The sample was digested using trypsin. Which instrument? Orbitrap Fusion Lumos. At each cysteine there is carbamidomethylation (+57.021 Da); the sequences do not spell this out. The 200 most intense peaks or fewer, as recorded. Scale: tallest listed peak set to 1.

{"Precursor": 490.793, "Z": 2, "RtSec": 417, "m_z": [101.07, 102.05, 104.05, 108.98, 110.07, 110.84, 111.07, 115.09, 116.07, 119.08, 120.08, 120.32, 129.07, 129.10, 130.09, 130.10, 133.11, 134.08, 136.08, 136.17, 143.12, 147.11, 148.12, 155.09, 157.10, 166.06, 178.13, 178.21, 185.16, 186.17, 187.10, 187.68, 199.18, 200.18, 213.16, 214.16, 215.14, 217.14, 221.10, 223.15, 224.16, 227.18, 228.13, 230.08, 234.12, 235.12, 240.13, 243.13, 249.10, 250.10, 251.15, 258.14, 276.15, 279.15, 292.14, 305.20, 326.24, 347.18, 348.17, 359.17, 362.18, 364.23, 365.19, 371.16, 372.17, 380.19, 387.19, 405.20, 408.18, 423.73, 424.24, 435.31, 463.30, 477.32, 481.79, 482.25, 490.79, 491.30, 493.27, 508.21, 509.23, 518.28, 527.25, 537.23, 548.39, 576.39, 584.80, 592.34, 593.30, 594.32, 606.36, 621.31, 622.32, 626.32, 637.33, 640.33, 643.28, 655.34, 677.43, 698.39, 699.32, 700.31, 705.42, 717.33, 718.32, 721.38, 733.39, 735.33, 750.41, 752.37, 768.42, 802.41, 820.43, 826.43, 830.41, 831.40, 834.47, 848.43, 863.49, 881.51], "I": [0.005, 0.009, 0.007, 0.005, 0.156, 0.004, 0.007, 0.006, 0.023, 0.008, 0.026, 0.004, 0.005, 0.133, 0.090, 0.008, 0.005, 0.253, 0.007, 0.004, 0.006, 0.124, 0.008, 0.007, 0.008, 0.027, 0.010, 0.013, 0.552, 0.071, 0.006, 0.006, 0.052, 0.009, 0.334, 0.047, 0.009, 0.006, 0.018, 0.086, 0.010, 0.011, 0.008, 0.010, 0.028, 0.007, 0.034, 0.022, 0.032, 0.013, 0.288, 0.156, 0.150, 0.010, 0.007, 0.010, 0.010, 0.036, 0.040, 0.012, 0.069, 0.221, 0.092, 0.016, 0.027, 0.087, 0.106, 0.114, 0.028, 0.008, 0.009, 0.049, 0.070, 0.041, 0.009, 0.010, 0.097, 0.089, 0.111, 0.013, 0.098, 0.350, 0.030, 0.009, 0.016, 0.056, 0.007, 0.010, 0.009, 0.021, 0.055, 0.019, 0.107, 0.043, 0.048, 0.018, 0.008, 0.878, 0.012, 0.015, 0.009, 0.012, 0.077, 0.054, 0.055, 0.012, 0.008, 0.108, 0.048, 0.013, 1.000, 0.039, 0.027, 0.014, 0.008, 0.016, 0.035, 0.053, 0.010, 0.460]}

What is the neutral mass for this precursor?
979.571 Da, the result of (m/z minus 1.00728) times 2.

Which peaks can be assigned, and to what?
147.11,y(1)
276.15,y(2)
405.20,y(3)
518.28,y(4)
655.34,y(5)
768.42,y(6)
881.51,y(7)
213.16,b(2)
326.24,b(3)
463.30,b(4)
576.39,b(5)
705.42,b(6)
834.47,b(7)
129.10,y(1)-H2O
130.09,y(1)-NH3
258.14,y(2)-H2O
387.19,y(3)-H2O
637.33,y(5)-H2O
750.41,y(6)-H2O
863.49,y(7)-H2O
185.16,a(2)
435.31,a(4)
548.39,a(5)
677.43,a(6)
481.79,prec-H2O 2+
490.79,prec 2+
199.18,int LL-CO
215.14,int LE-CO
223.15,int LH-CO
227.18,int LL
243.13,int LE
251.15,int LH
362.18,int HLE-H2O
364.23,int LLH
372.17,int LEE
380.19,int HLE
477.32,int LLHL
493.27,int LHLE
509.23,int HLEE
102.05,Imm-E
110.07,Imm-H
111.07,Imm-H isotope
130.10,y(1)-H2O isotope
148.12,y(1) isotope
186.17,a(2) isotope
200.18,int LL-CO isotope
214.16,b(2) isotope
224.16,int LH-CO isotope

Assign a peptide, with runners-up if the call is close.
VLLHLEEK
Confidence in the match: 99%

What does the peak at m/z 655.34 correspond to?
Peak m/z 655.34 -> y(5): the last 5 residues (HLEEK), charge 1+.

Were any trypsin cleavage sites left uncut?
It has none.